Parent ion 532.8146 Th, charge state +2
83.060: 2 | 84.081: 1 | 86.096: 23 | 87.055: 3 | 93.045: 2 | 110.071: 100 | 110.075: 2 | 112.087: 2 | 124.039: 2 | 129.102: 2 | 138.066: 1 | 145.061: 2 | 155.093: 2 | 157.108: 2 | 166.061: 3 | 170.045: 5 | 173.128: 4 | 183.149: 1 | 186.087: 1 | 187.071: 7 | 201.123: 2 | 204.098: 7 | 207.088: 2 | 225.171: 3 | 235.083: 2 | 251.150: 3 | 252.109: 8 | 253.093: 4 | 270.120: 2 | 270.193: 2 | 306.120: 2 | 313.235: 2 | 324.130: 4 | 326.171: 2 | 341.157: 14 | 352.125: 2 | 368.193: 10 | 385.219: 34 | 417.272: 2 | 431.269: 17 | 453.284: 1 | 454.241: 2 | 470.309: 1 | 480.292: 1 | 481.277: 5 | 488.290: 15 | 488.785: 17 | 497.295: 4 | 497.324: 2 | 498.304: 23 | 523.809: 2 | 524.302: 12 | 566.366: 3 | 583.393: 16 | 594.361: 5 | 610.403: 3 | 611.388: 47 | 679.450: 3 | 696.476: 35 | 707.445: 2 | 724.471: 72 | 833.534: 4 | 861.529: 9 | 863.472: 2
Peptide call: RLDILIHNA, 0.99
Molecular formula: C47H81N15O13; Calculated monoisotopic mass: 1063.6138 Da; Cleavages seen: 7 of 8; Observed mass: 1063.615 Da; Order not fixed by the main ion series: R1-L2
Assignments: imm(L/I) 86.10, imm(N) 87.06, imm(H) 110.07, imm(R-NH3) 112.09, y2-H2O 186.09, y2-NH3 187.07, y2 204.10, int. IH 251.15, int. HN 252.11, b2 270.19, y3-NH3 324.13, y3 341.16, b3-NH3 368.19, b3 385.22, b7(2+) 431.27, y4 454.24, a4 470.31, b4-H2O 480.29, b4-NH3 481.28, b8(2+) 488.29, b4 498.30, precursor-H2O(2+) 523.81, precursor-NH3(2+) 524.30, a5 583.39, b5-NH3 594.36, b5 611.39, a6 696.48, b6-NH3 707.45, b6 724.47, a7 833.53, b7 861.53

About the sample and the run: Sample source (organism): Homo sapiens. Sample details: run type: fraction series; strain: SK-N-MC expressing HLA-A*02:01; material: cells; health: Ewing sarcoma; treatment: interferon gamma; dose: 100 IU/mL; time: 24 h; extract: HLA class I peptides (bb7.2 immunoprecipitation); fraction: 10. Was there a digestion step? No, the peptides were measured without protease treatment. Run on Orbitrap Fusion, fragmented with HCD.